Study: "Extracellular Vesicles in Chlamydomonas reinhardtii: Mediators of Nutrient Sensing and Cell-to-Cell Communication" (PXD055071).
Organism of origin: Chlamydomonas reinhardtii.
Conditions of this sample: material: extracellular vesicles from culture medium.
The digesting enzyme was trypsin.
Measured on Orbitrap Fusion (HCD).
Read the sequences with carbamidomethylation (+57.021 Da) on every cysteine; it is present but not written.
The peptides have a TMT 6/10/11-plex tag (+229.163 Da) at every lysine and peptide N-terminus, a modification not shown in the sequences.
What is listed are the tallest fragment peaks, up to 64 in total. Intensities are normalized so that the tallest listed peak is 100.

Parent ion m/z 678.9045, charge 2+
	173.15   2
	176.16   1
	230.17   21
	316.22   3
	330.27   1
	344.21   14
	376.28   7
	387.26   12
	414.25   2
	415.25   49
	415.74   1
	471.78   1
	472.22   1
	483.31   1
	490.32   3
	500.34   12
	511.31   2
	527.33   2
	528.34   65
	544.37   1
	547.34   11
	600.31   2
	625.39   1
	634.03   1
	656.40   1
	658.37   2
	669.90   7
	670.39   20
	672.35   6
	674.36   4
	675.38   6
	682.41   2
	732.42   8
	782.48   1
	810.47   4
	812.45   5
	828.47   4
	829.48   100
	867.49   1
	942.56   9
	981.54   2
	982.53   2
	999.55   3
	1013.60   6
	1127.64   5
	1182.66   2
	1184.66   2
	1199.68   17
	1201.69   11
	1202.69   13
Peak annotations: {"tag ion": 230.17, "a1": 316.22, "b1": 344.21, "y1": 376.28, "a2": 387.26, "b2": 415.25, "y7²⁺": 471.78, "y2": 490.32, "a3": 500.34, "b3-NH3": 511.31, "b3": 528.34, "y3": 547.34, "b4": 625.39, "y4-NH3": 658.37, "precursor-H2O²⁺": 669.90, "precursor-NH3²⁺": 670.39, "b5": 682.41, "y5": 732.42, "a6": 782.48, "b6": 810.47, "y6-NH3": 812.45, "y6": 829.48, "b7": 867.49, "y7": 942.56, "b8": 981.54, "y8": 1013.60}
Leading candidate: NALPGQGNK
Estimated confidence: secure, 99%
PTMs: only the fixed ones; Calculated monoisotopic mass: 1355.7927 Da; Share of listed intensity explained: 80%; Backbone bonds with an ion: 8 of 8; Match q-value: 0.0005; Organism: Chlamydomonas reinhardtii; Measured neutral mass: 1355.794 Da; Stretches of unproven order: none